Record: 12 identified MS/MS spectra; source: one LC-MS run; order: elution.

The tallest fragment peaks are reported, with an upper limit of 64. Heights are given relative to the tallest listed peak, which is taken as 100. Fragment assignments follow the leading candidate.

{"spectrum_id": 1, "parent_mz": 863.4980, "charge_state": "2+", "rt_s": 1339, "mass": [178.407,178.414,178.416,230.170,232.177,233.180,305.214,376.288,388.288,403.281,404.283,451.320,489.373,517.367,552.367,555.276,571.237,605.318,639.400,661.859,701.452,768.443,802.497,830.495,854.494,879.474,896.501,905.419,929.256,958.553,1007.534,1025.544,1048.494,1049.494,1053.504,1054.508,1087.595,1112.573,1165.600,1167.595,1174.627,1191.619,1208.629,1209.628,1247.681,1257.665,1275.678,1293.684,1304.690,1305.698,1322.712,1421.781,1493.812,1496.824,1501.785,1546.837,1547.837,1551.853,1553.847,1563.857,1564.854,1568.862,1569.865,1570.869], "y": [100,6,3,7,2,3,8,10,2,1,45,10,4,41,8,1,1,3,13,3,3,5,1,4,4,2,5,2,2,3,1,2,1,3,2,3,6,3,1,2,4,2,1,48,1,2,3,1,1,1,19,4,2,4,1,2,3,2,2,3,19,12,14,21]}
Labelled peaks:
y_8: 1209.63
b_1: 404.28
b_2: 517.37
y_9: 1322.71
y_3: 639.40
a_1: 376.29
y_1: 451.32
tag ion: 305.21
y_2: 552.37
b_7: 1087.60
y_4: 768.44
y_5: 896.50
b_5: 830.50
parent-H2O 2+: 854.49
b_8: 1174.63
a_2: 489.37
y_7: 1112.57
y_8 2+: 605.32
b_4: 701.45
y_9 2+: 661.86
b_9: 1275.68
b_6: 958.55
y_6: 1025.54
y_8-H2O: 1191.62
y_5-NH3: 879.47
b_9-H2O: 1257.67
PSEQE internal: 571.24
a_9: 1247.68
y_6-H2O: 1007.53
y_9-H2O isotope: 1305.70
y_9-H2O: 1304.69
a_5: 802.50
ID: [+304.2071]-VLPSEQESTK[+304.2071] (almost certain)
Cleavages seen: 9 of 9
Protein: Remodeling and spacing factor 1 (RSF1, Q96T23)
Residues: 1329-1338

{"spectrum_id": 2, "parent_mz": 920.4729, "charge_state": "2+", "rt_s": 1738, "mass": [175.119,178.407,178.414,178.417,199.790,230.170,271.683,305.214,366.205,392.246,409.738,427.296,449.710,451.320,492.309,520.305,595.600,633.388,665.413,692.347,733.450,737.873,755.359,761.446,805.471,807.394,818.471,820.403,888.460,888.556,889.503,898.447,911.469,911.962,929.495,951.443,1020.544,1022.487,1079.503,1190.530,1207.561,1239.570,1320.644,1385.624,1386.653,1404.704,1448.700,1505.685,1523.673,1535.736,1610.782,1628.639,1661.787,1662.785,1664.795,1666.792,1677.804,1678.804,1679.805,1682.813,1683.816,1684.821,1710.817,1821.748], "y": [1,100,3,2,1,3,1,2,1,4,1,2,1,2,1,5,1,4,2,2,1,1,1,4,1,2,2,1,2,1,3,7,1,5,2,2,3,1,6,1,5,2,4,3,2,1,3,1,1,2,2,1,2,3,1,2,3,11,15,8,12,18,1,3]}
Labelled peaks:
y_9: 1079.50
b_2: 520.31
y_10: 1207.56
parent-NH3 2+: 911.96
b_3: 633.39
y_11: 1320.64
b_1: 392.25
b_4: 761.45
y_12: 1448.70
b_6: 889.50
b_7: 1020.54
tag ion: 305.21
y_5: 692.35
b_5: 818.47
y_7: 951.44
y_8: 1022.49
a_2: 492.31
parent-H2O 2+: 911.47
y_10-NH3: 1190.53
a_4: 733.45
y_1: 175.12
y_6: 820.40
ID: [+304.2071]-SQLQGAMQQFNQR (almost certain)
Cleavages seen: 9 of 12
Protein: E3 ubiquitin-protein ligase Itchy homolog (ITCH, Q96J02)
Residues: 405-417

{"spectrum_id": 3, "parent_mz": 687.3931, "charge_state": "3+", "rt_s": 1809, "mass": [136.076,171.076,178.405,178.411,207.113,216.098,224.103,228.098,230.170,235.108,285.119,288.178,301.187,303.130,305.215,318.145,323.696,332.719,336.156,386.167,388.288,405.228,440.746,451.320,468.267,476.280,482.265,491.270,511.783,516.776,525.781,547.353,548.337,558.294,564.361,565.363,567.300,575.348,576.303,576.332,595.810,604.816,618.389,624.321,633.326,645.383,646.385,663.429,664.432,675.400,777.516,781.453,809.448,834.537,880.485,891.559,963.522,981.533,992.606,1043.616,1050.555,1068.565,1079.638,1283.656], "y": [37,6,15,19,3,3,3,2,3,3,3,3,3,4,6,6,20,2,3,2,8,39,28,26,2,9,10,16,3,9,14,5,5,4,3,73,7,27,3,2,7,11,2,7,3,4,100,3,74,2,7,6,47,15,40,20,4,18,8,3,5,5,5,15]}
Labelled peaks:
b_4: 646.39
y_3: 664.43
y_2: 565.36
b_5: 809.45
b_6: 880.49
imm(Y): 136.08
b_3: 575.35
y_1: 451.32
y_6: 891.56
b_7: 981.53
b_11: 1283.66
y_5: 834.54
b_2: 476.28
y_7: 992.61
y_4: 777.52
YAT-H2O internal: 318.15
tag ion: 305.22
a_5: 781.45
a_3: 547.35
y_2-NH3: 548.34
y_8: 1079.64
b_8: 1068.57
b_8-H2O: 1050.56
b_7-H2O: 963.52
STGG internal: 303.13
YAT internal: 336.16
TGG internal: 216.10
AY internal: 235.11
AY-CO internal: 207.11
a_4: 618.39
y_3 2+: 332.72
ID: [+304.2071]-GNVAYATSTGGIVNK[+304.2071] (almost certain)
Cleavages seen: 13 of 14
Protein: Isoaspartyl peptidase/L-asparaginase (ASRGL1, Q7L266)
Residues: 178-192

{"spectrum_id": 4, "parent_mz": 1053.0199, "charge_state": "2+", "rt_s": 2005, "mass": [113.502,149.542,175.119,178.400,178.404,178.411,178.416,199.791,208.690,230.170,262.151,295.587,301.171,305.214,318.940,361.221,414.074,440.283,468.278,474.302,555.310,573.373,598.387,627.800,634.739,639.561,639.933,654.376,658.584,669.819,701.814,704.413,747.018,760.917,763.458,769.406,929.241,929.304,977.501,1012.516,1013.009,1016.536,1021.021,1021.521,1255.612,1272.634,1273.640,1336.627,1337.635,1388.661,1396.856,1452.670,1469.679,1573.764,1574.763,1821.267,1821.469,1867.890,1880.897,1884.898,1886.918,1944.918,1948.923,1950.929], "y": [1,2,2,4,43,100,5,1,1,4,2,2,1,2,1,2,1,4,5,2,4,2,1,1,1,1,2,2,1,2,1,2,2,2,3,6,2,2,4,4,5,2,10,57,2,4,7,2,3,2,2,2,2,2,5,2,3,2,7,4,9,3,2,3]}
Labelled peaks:
parent-CH4SO 2+: 1021.02
b_4: 769.41
b_1: 468.28
y_11-CH4SO: 1272.63
a_1: 440.28
b_2: 555.31
b_9-CH4SO: 1337.64
y_11: 1336.63
y_1: 175.12
y_5: 573.37
y_3: 361.22
tag ion: 305.21
y_14-CH4SO: 1573.76
y_6: 704.41
b_3: 654.38
y_2: 262.15
y_4: 474.30
ID: [+304.2071]-YSVDQENNM[+15.9949]MVLVSR (highly likely)
Cleavages seen: 10 of 14
Protein: StAR-related lipid transfer protein 7, mitochondrial (STARD7, Q9NQZ5)
Residues: 234-248

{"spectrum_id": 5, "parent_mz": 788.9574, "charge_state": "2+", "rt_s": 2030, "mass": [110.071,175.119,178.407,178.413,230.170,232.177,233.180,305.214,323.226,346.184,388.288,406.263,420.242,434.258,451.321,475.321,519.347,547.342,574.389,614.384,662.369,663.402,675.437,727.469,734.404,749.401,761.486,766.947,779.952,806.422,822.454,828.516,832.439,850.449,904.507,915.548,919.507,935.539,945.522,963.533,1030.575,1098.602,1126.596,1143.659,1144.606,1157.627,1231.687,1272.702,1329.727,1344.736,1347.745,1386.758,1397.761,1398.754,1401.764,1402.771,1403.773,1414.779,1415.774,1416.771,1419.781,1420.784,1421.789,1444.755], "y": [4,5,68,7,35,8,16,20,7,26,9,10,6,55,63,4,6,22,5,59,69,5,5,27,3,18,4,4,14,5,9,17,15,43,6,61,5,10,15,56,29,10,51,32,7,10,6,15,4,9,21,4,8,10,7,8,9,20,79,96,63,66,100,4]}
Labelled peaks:
b_3: 662.37
y_1: 451.32
y_5: 915.55
y_2: 614.38
b_6: 963.53
b_1: 434.26
b_7: 1126.60
b_5: 850.45
y_7: 1143.66
y_6: 1030.58
y_3: 727.47
b_2: 547.34
tag ion: 305.21
b_4: 749.40
y_4: 828.52
b_6-H2O: 945.52
b_5-H2O: 832.44
parent-H2O 2+: 779.95
a_6: 935.54
a_1: 406.26
a_7: 1098.60
a_5: 822.45
a_2: 519.35
ID: [+304.2071]-EIDSTLYK[+304.2071] (almost certain)
Cleavages seen: 7 of 7
Protein: Baculoviral IAP repeat-containing protein 2 (BIRC2, Q13490)
Residues: 530-537

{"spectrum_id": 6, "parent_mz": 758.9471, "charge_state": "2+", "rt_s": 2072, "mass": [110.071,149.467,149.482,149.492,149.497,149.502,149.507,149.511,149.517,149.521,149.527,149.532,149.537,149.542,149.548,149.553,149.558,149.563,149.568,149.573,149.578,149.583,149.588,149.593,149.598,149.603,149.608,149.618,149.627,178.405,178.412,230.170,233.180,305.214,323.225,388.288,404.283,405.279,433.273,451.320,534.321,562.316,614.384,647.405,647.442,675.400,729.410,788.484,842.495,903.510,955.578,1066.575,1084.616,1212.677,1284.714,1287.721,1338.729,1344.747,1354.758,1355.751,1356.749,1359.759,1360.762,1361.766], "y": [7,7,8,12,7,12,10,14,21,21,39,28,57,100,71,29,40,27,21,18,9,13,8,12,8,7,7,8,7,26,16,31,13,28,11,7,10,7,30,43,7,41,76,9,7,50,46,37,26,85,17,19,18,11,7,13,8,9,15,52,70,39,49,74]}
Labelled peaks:
b_5: 903.51
y_2: 614.38
b_3: 675.40
y_3: 729.41
y_1: 451.32
b_2: 562.32
b_4: 788.48
b_1: 433.27
tag ion: 305.21
y_4: 842.50
b_6: 1066.58
y_6: 1084.62
y_5: 955.58
a_3: 647.41
a_2: 534.32
a_1: 405.28
ID: [+304.2071]-QELIDYK[+304.2071] (almost certain)
Cleavages seen: 6 of 6
Protein: Golgin subfamily A member 5 (GOLGA5, Q8TBA6)
Residues: 426-432

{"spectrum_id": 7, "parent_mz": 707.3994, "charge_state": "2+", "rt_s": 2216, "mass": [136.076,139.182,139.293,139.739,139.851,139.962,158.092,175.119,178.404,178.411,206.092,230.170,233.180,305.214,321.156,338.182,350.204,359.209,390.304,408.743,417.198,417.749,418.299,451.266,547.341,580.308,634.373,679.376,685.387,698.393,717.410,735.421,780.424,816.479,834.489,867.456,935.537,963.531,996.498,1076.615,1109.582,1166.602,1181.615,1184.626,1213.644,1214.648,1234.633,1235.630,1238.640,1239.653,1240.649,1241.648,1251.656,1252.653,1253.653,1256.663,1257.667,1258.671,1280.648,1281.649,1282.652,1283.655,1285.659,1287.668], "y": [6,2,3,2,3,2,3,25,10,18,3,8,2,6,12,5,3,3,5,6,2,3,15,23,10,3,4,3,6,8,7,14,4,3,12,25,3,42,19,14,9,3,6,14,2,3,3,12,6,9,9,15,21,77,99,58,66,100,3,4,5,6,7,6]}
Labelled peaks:
b_6: 963.53
y_1: 175.12
y_7: 867.46
y_3: 451.27
y_8: 996.50
b_1: 418.30
b_4: 735.42
b_7: 1076.62
b_5: 834.49
y_2-NH3: 321.16
b_2: 547.34
parent-H2O 2+: 698.39
b_4-H2O: 717.41
tag ion: 305.21
imm(Y): 136.08
y_2: 338.18
a_1: 390.30
y_6: 780.42
b_3: 634.37
y_4: 580.31
y_1-NH3: 158.09
y_5: 679.38
a_6: 935.54
b_5-H2O: 816.48
ESTV internal: 417.20
ID: [+304.2071]-LESTVEIYR (almost certain)
Cleavages seen: 8 of 8
Protein: Protein Hook homolog 1 (HOOK1, Q9UJC3)
Residues: 319-327

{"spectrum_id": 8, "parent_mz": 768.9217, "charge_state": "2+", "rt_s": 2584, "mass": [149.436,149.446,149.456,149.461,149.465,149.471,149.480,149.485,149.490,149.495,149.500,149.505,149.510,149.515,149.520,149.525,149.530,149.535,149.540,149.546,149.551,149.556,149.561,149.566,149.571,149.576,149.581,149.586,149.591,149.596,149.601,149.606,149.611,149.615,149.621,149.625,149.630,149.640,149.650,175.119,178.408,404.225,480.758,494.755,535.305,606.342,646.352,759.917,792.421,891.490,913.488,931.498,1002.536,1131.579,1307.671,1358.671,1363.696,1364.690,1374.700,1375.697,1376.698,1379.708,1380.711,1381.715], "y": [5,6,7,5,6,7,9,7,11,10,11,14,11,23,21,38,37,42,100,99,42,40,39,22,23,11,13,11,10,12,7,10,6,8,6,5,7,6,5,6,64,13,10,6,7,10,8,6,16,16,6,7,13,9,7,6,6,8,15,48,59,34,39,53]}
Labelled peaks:
b_5: 891.49
b_4: 792.42
y_4: 404.23
y_9: 1002.54
b_3: 606.34
y_10: 1131.58
y_6: 646.35
b_2: 535.31
y_8: 931.50
y_1: 175.12
y_8-H2O: 913.49
parent-H2O 2+: 759.92
ID: [+304.2071]-TEAWVLETAGR (highly likely)
Cleavages seen: 7 of 10
Protein: Secernin-2 (SCRN2, Q96FV2)
Residues: 167-177

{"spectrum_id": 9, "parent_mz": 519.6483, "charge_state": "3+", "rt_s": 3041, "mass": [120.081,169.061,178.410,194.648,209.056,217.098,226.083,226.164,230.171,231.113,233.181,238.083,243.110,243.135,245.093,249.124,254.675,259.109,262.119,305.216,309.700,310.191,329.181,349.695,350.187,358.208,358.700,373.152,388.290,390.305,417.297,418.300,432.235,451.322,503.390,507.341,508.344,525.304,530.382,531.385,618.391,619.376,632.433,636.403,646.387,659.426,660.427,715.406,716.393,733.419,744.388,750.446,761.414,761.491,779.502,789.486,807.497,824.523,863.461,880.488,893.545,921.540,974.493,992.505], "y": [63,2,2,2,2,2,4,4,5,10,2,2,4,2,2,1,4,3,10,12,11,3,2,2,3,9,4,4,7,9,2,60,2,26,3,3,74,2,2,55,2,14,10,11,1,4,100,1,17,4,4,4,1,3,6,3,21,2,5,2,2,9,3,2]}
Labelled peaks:
b_3: 660.43
y_2: 508.34
imm(F): 120.08
b_1: 418.30
b_2: 531.39
y_1: 451.32
b_4: 807.50
y_3-NH3: 619.38
tag ion: 305.22
y_3: 636.40
FN internal: 262.12
a_3: 632.43
a_1: 390.31
b_5: 921.54
a_4: 779.50
y_4-NH3: 733.42
y_2 2+: 254.68
y_1 2+: 226.16
y_4: 750.45
NQ internal: 243.11
a_2: 503.39
b_4-H2O: 789.49
y_3-NH3 2+: 310.19
a_5: 893.55
y_3-H2O: 618.39
LE internal: 243.14
y_5-NH3: 880.49
ID: [+304.2071]-LLEFNQGK[+304.2071] (almost certain)
Cleavages seen: 7 of 7
Protein: Glycine--tRNA ligase (GARS1, P41250)
Residues: 311-318

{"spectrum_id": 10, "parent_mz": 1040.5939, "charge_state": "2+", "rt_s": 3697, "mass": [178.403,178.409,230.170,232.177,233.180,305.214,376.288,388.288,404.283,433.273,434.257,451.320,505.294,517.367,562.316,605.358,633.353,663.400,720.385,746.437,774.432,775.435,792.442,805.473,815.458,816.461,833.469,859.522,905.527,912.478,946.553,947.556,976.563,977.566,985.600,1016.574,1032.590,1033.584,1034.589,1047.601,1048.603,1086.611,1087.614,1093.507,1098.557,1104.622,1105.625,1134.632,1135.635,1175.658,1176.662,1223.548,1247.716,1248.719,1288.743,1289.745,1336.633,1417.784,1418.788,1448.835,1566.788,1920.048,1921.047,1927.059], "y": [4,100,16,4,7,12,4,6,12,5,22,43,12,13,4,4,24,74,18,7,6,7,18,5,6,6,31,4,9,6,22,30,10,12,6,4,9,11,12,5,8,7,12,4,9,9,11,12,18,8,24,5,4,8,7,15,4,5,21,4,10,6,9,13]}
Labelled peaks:
y_3: 663.40
y_1: 451.32
b_5: 833.47
b_3: 633.35
b_6: 946.55
b_1: 434.26
b_4: 720.39
y_4: 792.44
b_7 isotope: 1034.59
y_6 isotope: 977.57
b_2: 505.29
tag ion: 305.21
y_8: 1134.63
b_8 isotope: 1105.63
b_7: 1033.58
y_6: 976.56
b_8: 1104.62
y_5: 905.53
b_9: 1175.66
b_10: 1288.74
b_8-H2O: 1086.61
y_4-H2O: 774.43
b_5-H2O: 815.46
b_11: 1417.78
a_5: 805.47
y_7: 1047.60
y_9: 1247.72
a_3: 605.36
ID: [+304.2071]-EAQSLISAAIEPDK[+304.2071] (almost certain)
Cleavages seen: 12 of 13
Protein: Serine/arginine-rich splicing factor 11 (SRSF11, Q05519)
Residues: 228-241

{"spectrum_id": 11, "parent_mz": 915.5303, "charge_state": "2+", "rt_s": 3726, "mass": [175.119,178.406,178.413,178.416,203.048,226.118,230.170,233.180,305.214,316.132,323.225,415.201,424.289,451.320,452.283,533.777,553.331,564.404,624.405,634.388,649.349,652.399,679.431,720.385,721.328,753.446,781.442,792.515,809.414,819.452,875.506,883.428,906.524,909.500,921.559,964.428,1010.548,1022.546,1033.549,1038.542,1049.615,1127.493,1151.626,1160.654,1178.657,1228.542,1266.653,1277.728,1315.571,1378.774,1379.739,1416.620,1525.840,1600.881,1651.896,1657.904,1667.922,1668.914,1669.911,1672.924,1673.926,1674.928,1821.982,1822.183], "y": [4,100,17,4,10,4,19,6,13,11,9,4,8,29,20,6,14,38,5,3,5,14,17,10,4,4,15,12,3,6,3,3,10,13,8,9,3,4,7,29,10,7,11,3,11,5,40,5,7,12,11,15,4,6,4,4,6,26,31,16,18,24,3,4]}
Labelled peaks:
b_8: 1266.65
y_2: 564.40
y_1: 451.32
b_6: 1038.54
b_1: 452.28
y_3: 679.43
b_4: 781.44
b_2: 553.33
b_3: 652.40
tag ion: 305.21
b_5: 909.50
y_4: 792.52
y_9: 1378.77
b_7: 1151.63
b_9: 1379.74
y_7: 1178.66
y_6: 1049.62
parent-H2O 2+: 906.52
a_1: 424.29
y_5: 921.56
y_8: 1277.73
a_3: 624.41
a_4: 753.45
a_6: 1010.55
y_7-H2O: 1160.65
b_3-H2O: 634.39
ID: [+304.2071]-FTVEQEIDLK[+304.2071] (almost certain)
Cleavages seen: 9 of 9
Protein: Neuroserpin (SERPINI1, Q99574)
Residues: 295-304

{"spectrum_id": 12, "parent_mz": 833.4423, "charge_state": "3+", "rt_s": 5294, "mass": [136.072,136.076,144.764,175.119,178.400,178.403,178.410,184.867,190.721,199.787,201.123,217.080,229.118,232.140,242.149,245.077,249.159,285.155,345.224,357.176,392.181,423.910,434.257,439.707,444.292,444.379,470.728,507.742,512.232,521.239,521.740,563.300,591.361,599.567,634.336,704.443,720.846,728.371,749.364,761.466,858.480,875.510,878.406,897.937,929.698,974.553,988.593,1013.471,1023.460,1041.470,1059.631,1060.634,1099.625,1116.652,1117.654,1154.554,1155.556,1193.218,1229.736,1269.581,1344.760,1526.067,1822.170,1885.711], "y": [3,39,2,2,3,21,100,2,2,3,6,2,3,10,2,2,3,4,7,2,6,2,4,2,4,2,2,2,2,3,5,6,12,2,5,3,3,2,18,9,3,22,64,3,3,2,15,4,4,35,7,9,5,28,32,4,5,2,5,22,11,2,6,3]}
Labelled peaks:
b_5: 878.41
imm(Y): 136.08
b_6: 1041.47
y_11 isotope: 1117.65
y_11: 1116.65
y_8: 875.51
b_8: 1269.58
b_4: 749.36
y_9: 988.59
y_5: 591.36
y_13: 1344.76
y_2: 232.14
y_10 isotope: 1060.63
y_7: 761.47
y_10: 1059.63
y_3: 345.22
b_2: 563.30
YID internal: 392.18
ID-CO internal: 201.12
b_3: 634.34
y_12: 1229.74
y_11-NH3: 1099.63
b_7 isotope: 1155.56
b_7: 1154.55
y_4: 444.29
b_1: 434.26
a_6: 1013.47
b_6-H2O: 1023.46
LNG internal: 285.16
ID internal: 229.12
y_8-NH3: 858.48
y_6: 704.44
DIGA internal: 357.18
y_1: 175.12
DE internal: 245.08
DE-CO internal: 217.08
IGA internal: 242.15
ID: [+304.2071]-EEADEYIDIGALNGIFVLGR (almost certain)
Cleavages seen: 19 of 19
Protein: ATP-citrate synthase (ACLY, P53396)
Residues: 1046-1065

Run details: Sample organism: Homo sapiens. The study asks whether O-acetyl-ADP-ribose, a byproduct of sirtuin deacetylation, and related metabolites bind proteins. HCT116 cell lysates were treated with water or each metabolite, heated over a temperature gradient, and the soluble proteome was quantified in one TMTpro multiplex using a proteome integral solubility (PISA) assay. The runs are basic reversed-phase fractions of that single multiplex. Recorded for this sample: strain: HCT116; material: cell lysate; extract: soluble fraction after 48-58 °C heat gradient; multiplexed treatments: water control, O-acetyl-ADP-ribose, ADP-ribose, nicotinamide, NAD, AMP (1 mM each). The protease here was trypsin. Which instrument and fragmentation? Orbitrap Fusion Lumos and HCD.